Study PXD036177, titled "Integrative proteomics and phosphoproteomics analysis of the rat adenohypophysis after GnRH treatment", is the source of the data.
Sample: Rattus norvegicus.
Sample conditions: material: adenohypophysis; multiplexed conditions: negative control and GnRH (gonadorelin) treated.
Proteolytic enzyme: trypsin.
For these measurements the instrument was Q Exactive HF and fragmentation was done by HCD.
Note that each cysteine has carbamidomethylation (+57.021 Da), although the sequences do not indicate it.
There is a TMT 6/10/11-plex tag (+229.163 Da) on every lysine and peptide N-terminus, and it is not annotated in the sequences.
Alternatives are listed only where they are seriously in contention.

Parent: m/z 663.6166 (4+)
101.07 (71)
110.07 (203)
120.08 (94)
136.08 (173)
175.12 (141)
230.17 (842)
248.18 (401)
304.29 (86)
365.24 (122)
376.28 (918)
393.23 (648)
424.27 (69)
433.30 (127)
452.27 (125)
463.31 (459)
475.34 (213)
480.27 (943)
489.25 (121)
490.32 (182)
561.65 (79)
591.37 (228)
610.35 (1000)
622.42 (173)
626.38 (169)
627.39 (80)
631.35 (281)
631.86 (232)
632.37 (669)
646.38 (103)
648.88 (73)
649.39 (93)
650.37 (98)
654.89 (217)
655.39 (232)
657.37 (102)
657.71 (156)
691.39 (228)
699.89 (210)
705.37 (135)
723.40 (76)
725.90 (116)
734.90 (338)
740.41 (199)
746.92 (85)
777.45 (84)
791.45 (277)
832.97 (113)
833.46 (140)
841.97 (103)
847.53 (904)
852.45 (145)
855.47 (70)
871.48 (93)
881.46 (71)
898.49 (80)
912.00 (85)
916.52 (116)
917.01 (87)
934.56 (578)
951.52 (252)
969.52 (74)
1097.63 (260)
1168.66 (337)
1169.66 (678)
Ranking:
1. LQRPLTPGSSDSLTASANYSK - 90%
Mods: only the fixed ones
Elemental formula: C109[13C]8H193N29[15N]2O38
Monoisotopic mass: 2650.4332 Da
Mass error: +1.5 ppm
Intensity explained: 30%
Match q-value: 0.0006
Observed mass: 2650.437 Da
Fragment ions:
ion	m/z
imm Q	101.07
imm Y	136.08
intact tag	230.17
y1	376.28
y2	463.31
y3	626.38
b11^2+	691.39
y4-NH3	723.40
b12-H2O^2+	725.90
b12^2+	734.90
y4	740.41
b13^2+	791.45
b14-H2O^2+	832.97
b14-H2O^2+ isotope	833.46
b14^2+	841.97
y6-NH3	881.46
y6	898.49
b16-H2O^2+	912.00
y7-H2O	951.52
y7	969.52
Likely also present: YSPQFVK, charge 2, m/z 663.90; its peaks: y2 475.34, b2 480.27, b4 705.37, y5 847.53, b5 852.45, y6 934.56